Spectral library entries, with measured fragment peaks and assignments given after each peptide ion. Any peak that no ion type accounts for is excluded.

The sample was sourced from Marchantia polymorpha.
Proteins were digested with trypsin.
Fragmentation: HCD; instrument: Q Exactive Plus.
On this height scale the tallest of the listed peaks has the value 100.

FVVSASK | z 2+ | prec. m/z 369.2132
	120.081 | 100 immonium F
	219.149 | 61 a2
	491.282 | 50 y5
	129.102 | 22 y1-18
	147.113 | 22 y1
	392.213 | 21 y4
	234.144 | 18 y2
	247.144 | 14 b2
	590.350 | 11 y6
	130.086 | 10 y1-17
	305.181 | 9 y3
	216.133 | 6 y2-18
	473.271 | 5 y5-18
	169.097 | 5 internal VS-18
	187.107 | 4 internal VS
Estimated confidence: near certain, 99%

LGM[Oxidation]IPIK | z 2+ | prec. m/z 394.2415
	674.391 | 100 y6
	143.118 | 99 a2
	357.252 | 76 y3
	147.112 | 73 y1
	129.102 | 70 y1-18
	130.086 | 44 y1-17
	617.366 | 44 y5
	610.391 | 36 y6-64
	318.147 | 30 b3
	171.112 | 26 b2
Estimated confidence: near certain, 99%

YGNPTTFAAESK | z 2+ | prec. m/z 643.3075
	136.075 | 100 immonium Y
	951.476 | 73 y9
	221.091 | 35 b2
	476.241 | 31 y9(2+)
	335.134 | 28 b3
	753.375 | 22 y7
	505.260 | 19 y5
	854.426 | 19 y8
	652.327 | 18 y6
	234.144 | 18 y2
	129.102 | 14 y1-18
	434.225 | 12 y4
	147.112 | 10 y1
	1122.536 | 10 y11
	933.461 | 7 y9-18
	193.097 | 7 a2
	171.113 | 7 internal PT-28
	533.264 | 6 y10(2+)
	363.187 | 6 y3
	199.107 | 5 internal PT
	1065.516 | 5 y10
	524.253 | 4 y10-18(2+)
	300.154 | 4 internal PTT
	120.080 | 4 immonium F
	307.139 | 4 a3
Estimated confidence: near certain, 99%